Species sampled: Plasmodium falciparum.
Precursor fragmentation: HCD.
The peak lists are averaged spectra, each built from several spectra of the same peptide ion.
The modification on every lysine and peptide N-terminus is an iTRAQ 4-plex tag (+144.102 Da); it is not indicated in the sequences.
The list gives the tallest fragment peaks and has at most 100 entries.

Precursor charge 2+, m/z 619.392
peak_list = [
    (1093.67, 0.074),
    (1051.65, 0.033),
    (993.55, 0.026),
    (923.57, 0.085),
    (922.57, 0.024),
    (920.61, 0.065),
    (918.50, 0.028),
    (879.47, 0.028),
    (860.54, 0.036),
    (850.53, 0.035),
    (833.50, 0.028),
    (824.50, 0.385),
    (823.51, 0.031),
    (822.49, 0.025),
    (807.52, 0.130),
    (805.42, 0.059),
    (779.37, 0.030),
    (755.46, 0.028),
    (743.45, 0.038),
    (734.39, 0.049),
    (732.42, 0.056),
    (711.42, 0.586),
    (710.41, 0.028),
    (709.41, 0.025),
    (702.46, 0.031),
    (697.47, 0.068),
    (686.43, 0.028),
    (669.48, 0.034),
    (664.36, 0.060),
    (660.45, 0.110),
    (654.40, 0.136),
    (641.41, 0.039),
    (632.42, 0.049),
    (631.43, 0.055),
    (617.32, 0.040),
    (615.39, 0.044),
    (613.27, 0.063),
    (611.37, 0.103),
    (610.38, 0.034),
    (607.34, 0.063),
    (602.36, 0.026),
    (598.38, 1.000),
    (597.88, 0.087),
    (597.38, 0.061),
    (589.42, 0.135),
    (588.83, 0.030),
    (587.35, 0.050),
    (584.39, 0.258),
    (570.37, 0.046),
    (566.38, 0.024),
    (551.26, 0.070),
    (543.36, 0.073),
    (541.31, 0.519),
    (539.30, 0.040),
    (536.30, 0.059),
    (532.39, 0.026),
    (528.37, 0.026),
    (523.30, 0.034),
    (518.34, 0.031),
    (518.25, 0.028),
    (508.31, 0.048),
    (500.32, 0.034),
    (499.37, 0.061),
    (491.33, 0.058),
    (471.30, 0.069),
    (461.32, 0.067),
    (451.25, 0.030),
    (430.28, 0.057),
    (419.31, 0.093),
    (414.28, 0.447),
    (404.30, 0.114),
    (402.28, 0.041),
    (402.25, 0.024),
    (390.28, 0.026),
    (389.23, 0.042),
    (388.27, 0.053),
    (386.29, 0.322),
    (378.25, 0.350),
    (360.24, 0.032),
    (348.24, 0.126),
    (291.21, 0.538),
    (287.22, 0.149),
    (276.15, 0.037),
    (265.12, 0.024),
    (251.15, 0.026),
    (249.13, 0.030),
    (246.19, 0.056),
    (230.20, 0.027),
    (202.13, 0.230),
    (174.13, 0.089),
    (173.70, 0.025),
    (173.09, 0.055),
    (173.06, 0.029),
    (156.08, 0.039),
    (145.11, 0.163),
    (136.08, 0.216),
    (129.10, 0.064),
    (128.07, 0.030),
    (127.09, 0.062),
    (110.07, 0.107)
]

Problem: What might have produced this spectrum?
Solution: GLVLGIYSK, probability 99%

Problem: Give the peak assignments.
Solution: 291.21 y1, 378.25 y2, 541.31 y3, 654.40 y4, 711.42 y5, 824.50 y6, 923.57 y7, 202.13 b1, 414.28 b3, 584.39 b5, 697.47 b6, 860.54 b7, 360.24 y2-H2O, 523.30 y3-H2O, 566.38 b5-H2O, 174.13 a1, 287.22 a2, 386.29 a3, 669.48 a6, 610.38 p-H2O 2+, 136.08 immonium Y, 145.11 tag ion